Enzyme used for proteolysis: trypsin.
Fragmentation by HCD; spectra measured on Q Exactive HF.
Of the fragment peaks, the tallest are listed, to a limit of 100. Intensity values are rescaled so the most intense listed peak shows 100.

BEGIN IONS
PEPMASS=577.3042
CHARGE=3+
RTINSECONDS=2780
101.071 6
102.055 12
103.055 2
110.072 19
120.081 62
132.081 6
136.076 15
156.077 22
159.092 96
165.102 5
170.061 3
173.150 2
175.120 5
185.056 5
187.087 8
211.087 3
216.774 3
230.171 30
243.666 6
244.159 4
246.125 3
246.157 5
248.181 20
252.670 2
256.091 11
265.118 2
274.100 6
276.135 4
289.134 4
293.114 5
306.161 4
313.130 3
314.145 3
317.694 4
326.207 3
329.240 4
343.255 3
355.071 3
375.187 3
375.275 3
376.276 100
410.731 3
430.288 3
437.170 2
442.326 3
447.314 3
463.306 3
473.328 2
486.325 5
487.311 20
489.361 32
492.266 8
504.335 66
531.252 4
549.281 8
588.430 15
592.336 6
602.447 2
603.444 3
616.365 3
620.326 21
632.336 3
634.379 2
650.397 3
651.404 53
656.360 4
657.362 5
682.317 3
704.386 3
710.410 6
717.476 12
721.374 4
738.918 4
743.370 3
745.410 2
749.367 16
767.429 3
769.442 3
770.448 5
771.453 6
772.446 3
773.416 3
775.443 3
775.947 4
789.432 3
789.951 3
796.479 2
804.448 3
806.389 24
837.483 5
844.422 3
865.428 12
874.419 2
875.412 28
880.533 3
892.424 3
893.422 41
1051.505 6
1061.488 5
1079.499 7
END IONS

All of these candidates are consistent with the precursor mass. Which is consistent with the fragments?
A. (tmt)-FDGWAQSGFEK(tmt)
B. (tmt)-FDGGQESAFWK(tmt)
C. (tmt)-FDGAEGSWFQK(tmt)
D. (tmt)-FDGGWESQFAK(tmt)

C
Matched b and y fragment ions: 4 for A, 3 for B, 12 for C and 4 for D.

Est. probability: 99%
Fragment annotation:
  101.071 imm. Q
  102.055 imm. E
  120.081 imm. F
  159.092 imm. W
  230.171 whole tag
  244.159 y2-NH3^2+
  252.670 y2^2+
  276.135 int(FQ)
  317.694 y3-NH3^2+
  326.207 y3^2+
  376.276 y1
  410.731 y4-NH3^2+
  486.325 y2-H2O
  487.311 y2-NH3
  492.266 b2
  504.335 y2
  620.326 b4
  634.379 y3-NH3
  651.404 y3
  721.374 a5
  749.367 b5
  806.389 b6
  837.483 y4
  865.428 a7
  875.412 b7-H2O
  893.422 b7
  1051.505 a8
  1061.488 b8-H2O
  1079.499 b8